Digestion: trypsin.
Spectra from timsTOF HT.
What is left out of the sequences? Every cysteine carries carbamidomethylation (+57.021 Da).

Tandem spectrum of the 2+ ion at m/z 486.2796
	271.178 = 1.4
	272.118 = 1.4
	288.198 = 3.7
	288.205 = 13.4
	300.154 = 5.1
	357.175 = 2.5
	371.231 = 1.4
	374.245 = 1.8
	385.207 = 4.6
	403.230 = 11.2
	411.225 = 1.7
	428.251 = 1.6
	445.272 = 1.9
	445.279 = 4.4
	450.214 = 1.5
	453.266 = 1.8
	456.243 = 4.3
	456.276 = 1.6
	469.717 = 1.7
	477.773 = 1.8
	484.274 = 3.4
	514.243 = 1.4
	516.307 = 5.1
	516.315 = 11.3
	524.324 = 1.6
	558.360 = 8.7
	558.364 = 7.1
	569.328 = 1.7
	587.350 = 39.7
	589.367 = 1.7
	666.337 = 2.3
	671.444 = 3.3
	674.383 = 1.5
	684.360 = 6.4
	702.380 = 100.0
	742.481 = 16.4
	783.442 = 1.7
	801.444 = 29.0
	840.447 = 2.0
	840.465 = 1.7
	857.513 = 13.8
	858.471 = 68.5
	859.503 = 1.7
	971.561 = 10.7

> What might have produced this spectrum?
  LGVDAIDLR 99%

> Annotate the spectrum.
271.178 → y2-NH3
288.205 → y2
300.154 → int(DAI)
385.207 → b4
403.230 → y3
428.251 → a5
456.243 → b5
477.773 → precursor-NH3^2+
516.315 → y4
569.328 → b6
587.350 → y5
666.337 → b7-H2O
684.360 → b7
702.380 → y6
783.442 → y7-H2O
801.444 → y7
840.465 → y8-H2O
858.471 → y8

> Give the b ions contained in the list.
b4, b5, b6 and b7.

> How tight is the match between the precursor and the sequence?
Theoretical m/z = 486.2796, thus error = -0.1 ppm.

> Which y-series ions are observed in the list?
y2, y3, y4, y5, y6, y7 and y8.

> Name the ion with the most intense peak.
m/z 702.380 is due to y6, that is, the last 6 residues (DAIDLR), charge 1+.